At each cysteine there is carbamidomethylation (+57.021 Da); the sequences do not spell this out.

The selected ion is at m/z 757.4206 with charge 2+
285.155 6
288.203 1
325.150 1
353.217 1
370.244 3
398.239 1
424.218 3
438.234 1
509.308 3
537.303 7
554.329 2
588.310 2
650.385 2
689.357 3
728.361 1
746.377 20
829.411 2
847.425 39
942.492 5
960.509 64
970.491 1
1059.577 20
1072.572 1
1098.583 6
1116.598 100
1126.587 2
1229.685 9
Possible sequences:
- LGNIGVLTGTNGEIR [99%]
Elemental formula: C64H112N20O22
Theoretical neutral mass: 1512.8260 Da
Precursor error: +0.4 ppm
Matched intensity: 97%
Backbone bonds with an ion: 9 of 14
Precursor neutral mass: 1512.827 Da
Residues the ladder does not order: L1-N3, N11-E13, I14-R15
Assignments: 1116.598 (y11); 960.509 (y9); 847.425 (y8); 1059.577 (y10); 746.377 (y7); 1229.685 (y12); 537.303 (b6-17); 285.155 (b3); 1098.583 (y11-18); 942.492 (y9-18); 370.244 (a4); 689.357 (y6); 424.218 (y8^2); 829.411 (y8-18); 650.385 (b7-17); 554.329 (b6); 588.310 (y5); 288.203 (y2); 438.234 (b5-17); 398.239 (b4); 728.361 (y7-18)

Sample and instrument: Enzyme: trypsin. Spectra were acquired on Q Exactive.